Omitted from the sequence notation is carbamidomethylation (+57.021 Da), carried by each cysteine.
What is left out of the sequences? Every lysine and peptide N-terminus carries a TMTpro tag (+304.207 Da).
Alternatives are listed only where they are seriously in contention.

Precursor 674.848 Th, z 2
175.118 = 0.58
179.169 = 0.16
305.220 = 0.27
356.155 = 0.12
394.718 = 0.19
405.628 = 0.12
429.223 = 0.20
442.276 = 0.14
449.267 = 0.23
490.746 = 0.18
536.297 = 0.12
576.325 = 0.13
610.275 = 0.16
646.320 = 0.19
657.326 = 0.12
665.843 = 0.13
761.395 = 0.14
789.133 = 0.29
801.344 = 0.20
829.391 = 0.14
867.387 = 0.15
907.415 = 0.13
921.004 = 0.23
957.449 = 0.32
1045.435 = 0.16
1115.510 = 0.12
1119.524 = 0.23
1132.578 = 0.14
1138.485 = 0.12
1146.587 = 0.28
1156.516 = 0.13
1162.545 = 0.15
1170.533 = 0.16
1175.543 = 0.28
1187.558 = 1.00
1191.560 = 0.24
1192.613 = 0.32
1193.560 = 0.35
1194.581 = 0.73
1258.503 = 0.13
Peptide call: SGAGPGGSGGGGAR
How sure: strong
Competing matches: nothing close
Modifications: only the fixed ones; Molecular formula: C47[13C]7H90N18[15N]2O20; Calculated mass: 1347.6816 Da; Share of listed intensity explained: 15%; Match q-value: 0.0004; Protein: Translation initiation factor eIF2B subunit epsilon (EIF2B5, Q13144); Species: Homo sapiens; Measured neutral mass: 1347.681 Da; Order not shown by the fragments: G4-A13
Peak assignments: 175.118 [y1+]; 449.267 [b2+]; 665.843 [p-H2O++]; 829.391 [y11+]; 957.449 [y13+]

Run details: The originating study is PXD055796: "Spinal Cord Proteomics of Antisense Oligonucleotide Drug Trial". The sample was taken from Homo sapiens. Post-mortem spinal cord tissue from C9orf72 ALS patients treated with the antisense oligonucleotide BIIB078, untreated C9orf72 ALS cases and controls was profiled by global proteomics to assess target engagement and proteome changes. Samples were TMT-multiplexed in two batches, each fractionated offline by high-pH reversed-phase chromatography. Experimental condition: run type: fraction series; material: spinal cord tissue; extract: high-pH reversed-phase peptide fraction; fraction: 49. Enzyme used for proteolysis: trypsin. Run on Orbitrap Astral, fragmented with HCD.